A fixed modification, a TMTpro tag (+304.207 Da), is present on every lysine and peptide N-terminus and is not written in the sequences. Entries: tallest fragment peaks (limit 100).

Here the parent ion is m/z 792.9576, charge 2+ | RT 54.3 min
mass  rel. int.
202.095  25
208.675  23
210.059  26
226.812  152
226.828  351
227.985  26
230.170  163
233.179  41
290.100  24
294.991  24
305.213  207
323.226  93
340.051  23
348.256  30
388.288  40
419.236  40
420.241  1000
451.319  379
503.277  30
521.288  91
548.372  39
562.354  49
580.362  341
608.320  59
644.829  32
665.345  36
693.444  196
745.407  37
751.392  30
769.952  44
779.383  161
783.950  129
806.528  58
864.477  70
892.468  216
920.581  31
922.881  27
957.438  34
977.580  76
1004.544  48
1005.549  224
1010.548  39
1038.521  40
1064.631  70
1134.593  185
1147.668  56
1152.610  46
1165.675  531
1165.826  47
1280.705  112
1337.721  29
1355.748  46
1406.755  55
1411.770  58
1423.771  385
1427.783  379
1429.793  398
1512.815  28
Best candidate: N[Deamidated]TSGNLIEK, probability 0.99
Mods: deamidation on N1
Theoretical neutral mass: 1583.9016 Da
Cleavages seen: 8 of 8
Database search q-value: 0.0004
Protein: cytochrome-c oxidase (fixN, Q6MK05)
Residues: 2-10
Precursor neutral mass: 1583.901 Da
Residues whose order the peaks leave open: none
Explained peaks:
mz,ion
451.32,y1
580.36,y2
693.44,y3
806.53,y4
920.58,y5
1064.63,y7
1165.68,y8
420.24,b1
521.29,b2
608.32,b3
665.35,b4
779.38,b5
892.47,b6
1005.55,b7
1134.59,b8
562.35,y2-H2O
1147.67,y8-H2O
503.28,b2-H2O
751.39,a5
864.48,a6
783.95,parent-H2O++
305.21,tag ion

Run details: Digestion was done with trypsin. Which instrument? Orbitrap Fusion Lumos.